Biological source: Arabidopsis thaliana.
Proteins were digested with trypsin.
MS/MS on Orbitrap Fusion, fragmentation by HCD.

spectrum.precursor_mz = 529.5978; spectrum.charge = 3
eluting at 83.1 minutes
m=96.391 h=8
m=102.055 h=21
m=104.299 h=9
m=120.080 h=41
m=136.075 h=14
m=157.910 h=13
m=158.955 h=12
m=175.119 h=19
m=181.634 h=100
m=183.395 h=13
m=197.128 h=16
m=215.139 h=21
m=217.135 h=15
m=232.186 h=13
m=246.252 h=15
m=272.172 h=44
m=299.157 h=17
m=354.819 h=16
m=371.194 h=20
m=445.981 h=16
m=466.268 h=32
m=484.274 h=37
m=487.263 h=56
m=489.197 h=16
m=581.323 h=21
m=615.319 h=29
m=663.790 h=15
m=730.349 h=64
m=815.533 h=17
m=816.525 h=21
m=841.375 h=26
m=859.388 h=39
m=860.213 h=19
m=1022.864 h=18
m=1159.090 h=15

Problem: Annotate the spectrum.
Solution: 175.119 y1, 272.172 y2, 487.263 y4, 615.319 y5, 730.349 y6, 859.388 y7, 371.194 b3, 484.274 b4, 581.323 b5, 299.157 y5-H2O++, 841.375 y7-H2O, 466.268 b4-H2O, 489.197 internal-PFED, 102.055 E immonium, 120.080 F immonium

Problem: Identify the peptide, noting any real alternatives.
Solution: QIELPFEDQSQPR
Probability correct: 99%
Alternatives: nothing close

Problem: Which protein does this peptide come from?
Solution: Protein Iojap, chloroplastic (IJ, Q9LDY9), residues 225 to 237; number of other genes with the same peptide: 2.

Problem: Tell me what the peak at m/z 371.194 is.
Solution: mz=371.194; ion=b3; description=the first 3 residues (QIE), charge 1+